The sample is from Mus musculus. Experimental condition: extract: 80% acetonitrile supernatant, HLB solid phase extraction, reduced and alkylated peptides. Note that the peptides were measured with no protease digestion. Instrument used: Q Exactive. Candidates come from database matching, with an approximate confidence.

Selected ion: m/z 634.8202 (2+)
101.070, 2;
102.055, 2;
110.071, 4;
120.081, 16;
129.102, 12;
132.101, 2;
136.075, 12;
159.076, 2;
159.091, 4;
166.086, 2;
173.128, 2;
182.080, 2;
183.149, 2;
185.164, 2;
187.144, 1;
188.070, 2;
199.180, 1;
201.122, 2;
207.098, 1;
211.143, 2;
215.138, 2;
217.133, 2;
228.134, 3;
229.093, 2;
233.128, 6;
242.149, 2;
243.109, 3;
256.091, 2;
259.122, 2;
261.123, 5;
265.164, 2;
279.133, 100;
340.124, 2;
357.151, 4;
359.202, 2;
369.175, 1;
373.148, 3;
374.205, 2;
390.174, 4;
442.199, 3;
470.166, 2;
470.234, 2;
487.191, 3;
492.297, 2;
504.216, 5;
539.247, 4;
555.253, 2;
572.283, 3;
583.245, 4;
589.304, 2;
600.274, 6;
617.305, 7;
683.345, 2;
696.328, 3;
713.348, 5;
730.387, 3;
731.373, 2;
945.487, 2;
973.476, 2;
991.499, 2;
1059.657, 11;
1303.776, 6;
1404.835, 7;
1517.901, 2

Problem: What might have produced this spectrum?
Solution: NGGGAFLIPYLM[+15.9949] 99%

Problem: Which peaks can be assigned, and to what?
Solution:
279.133 → y2
442.199 → y3
539.247 → y4
229.093 → b3
357.151 → b5
504.216 → b6
617.305 → b7
730.387 → b8
102.055 → y1-CH4SO
215.138 → y2-CH4SO
340.124 → b5-NH3
487.191 → b6-NH3
600.274 → b7-NH3
713.348 → b8-NH3
973.476 → b10-NH3
589.304 → a7
183.149 → internal IP-CO
211.143 → internal IP
233.128 → internal PY-CO
243.109 → internal GGGA
261.123 → internal PY
374.205 → internal IPY
120.081 → immonium F
136.075 → immonium Y

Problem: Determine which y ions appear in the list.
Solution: y2, y3 and y4.

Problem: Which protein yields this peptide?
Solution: Sodium- and chloride-dependent glycine transporter 2 (Slc6a5, Q761V0), residues 226 to 237.

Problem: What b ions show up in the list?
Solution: b3, b5, b6, b7 and b8.

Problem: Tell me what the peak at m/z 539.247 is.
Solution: m/z 539.247 is identified as y4, representing the last 4 residues (PYLM), charge 1+.